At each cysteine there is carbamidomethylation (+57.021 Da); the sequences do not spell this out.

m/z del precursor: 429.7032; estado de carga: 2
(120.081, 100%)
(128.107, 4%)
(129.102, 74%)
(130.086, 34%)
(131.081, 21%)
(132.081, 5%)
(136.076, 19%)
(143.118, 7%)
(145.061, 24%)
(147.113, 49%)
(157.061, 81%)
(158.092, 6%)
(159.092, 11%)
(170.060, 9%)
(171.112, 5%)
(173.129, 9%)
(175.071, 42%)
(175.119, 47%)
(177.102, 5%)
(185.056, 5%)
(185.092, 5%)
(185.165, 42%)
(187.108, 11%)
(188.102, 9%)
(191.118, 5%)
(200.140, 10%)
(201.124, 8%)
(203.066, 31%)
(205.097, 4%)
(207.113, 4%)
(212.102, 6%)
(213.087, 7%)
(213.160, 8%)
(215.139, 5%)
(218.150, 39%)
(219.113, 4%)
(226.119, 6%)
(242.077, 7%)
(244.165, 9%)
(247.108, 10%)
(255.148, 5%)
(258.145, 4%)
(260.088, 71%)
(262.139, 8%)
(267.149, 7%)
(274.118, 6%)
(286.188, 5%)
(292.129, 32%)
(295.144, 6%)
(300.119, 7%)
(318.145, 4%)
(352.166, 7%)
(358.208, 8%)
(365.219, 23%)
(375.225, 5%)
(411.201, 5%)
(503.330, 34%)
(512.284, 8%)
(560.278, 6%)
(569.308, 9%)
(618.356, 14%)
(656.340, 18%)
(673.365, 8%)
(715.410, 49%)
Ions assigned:
* 147.113 = y1 +K
* 218.150 = y2 +A
* 365.219 = y3 +F
* 512.284 = y4 +F
* 569.308 = y5 +G
* 656.340 = y6 +S
* 203.066 = b2 +SD
* 129.102 = y1-H2O
* 130.086 = y1-NH3
* 200.140 = y2-H2O
* 201.124 = y2-NH3
* 185.056 = b2-H2O
* 175.071 = a2
* 242.077 = internal DSG-H2O
* 260.088 = internal DSG
* 274.118 = internal SGF-H2O
* 292.129 = internal SGF
* 352.166 = internal GFF
* 120.081 = immonium F
Top hit: SDSGFFAK (0.99)
Mods: none | Formula: C39H55N9O13 | Calculated monoisotopic mass: 857.3919 Da | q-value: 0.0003 | Protein match: SH3b domain-containing protein (TDE_0409, Q73QN4) | Location: 39-46 | Organism: Treponema denticola | Stretches of unproven order: S1-D2

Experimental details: This one is from Treponema denticola ATCC 35405. Sample conditions: strain: ATCC 35405. Digestion enzyme: trypsin. Source instrument: Q Exactive.